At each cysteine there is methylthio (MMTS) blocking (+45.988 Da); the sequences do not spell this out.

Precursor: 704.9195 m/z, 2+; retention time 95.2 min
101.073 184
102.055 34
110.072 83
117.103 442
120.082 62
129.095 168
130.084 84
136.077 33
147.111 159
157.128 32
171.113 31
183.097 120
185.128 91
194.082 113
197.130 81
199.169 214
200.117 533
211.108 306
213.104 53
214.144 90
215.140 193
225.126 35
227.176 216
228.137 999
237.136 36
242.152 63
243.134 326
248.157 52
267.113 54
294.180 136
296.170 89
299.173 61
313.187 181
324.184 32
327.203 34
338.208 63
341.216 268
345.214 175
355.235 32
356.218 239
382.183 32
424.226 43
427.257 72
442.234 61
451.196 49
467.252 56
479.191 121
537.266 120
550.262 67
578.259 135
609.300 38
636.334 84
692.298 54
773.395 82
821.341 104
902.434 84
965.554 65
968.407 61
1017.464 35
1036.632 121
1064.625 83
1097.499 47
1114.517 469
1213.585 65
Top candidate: LRWPELIGVPTK (confidence 90%)
Error: +0.4 ppm
Share of listed intensity explained: 11%
Bond coverage: 4 of 11
Order not fixed by the main ion series: L1-G8
Matched peaks: 102.06 [imm E], 130.08 [y1-NH3], 147.11 [y1], 248.16 [y2], 327.20 [y3-H2O], 345.21 [y3], 355.24 [y7-H2O^2], 427.26 [y4-NH3], 965.55 [b8], 1036.63 [a9], 1064.63 [b9]
Probably co-isolated: VQLLEIAQVPDEHVNEFK/3 at m/z 703.37, with 294.18 [y2], 341.22 [b3], 537.27 [y4], 636.33 [y5], 773.40 [y6], 902.43 [y7], 1017.46 [y8], 1114.52 [y9], 1213.59 [y10]

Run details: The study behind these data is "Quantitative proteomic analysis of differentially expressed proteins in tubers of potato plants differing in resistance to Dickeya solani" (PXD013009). Species of origin: Solanum tuberosum. Sample conditions: material: tuber tissue. Digestion of the proteins employed trypsin. Spectra were acquired on Q Exactive.